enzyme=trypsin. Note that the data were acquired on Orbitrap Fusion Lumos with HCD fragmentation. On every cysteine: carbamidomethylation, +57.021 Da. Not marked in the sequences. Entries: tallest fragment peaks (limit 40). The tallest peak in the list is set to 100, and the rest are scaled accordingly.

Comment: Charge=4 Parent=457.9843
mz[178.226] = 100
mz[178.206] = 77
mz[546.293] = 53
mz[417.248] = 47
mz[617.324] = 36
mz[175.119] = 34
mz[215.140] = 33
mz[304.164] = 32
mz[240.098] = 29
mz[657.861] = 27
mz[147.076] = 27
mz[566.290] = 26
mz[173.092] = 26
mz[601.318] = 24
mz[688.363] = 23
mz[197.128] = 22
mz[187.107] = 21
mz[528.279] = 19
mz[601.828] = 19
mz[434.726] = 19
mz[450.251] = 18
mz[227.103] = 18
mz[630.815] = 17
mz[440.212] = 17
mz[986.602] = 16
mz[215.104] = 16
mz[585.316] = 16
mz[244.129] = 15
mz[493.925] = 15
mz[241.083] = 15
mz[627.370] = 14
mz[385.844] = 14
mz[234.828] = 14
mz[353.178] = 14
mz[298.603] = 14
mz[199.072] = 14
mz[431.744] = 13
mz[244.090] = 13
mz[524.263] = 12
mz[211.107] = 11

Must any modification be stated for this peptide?
Yes, the peptide bears a diglycine remnant of ubiquitin on K8.

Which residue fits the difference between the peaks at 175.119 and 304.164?
Delta = 129.045; match: glutamate (E) (residue mass 129.043).

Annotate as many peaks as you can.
{"y1": 175.119, "y2": 304.164, "y3": 417.248, "y4": 546.293, "y5": 617.324, "y6": 688.363, "y9²⁺": 601.318, "y10²⁺": 657.861, "y4-H2O": 528.279, "b2-NH3": 240.098}

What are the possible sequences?
QQEELDRK(+114.04)AAELER
ID confidence: 0.99